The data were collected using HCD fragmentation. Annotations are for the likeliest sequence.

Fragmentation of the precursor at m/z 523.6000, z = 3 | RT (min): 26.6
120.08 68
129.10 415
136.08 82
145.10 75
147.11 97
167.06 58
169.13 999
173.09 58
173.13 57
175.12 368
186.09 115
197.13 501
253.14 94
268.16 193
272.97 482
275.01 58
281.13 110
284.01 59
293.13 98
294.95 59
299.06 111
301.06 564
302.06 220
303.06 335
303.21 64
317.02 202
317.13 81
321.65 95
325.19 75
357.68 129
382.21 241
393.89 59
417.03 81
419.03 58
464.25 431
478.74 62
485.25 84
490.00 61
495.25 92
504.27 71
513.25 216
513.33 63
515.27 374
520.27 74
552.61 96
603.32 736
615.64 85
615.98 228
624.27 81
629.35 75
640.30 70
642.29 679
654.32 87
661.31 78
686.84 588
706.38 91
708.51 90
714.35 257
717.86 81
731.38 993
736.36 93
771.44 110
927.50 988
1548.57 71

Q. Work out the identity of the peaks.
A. 169.13 a2 | 175.12 y1 | 186.09 AN internal | 197.13 b2 | 268.16 b3 | 303.21 y2 | 317.13 ANM internal | 325.19 PVQ internal | 357.68 y6-17^2+ | 382.21 b4 | 464.25 y8^2+ | 485.25 a5 | 513.25 b5 | 603.32 y5 | 642.29 b6 | 686.84 y12^2+ | 714.35 y6-17 | 731.38 y6 | 736.36 y13^2+ | 927.50 y8

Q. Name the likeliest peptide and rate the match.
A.
  PVANMEPVQGENKR	99%

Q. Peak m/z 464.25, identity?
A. The peak at m/z 464.25 is assigned to y8^2+, which represents the last 8 residues (PVQGENKR), charge 2+.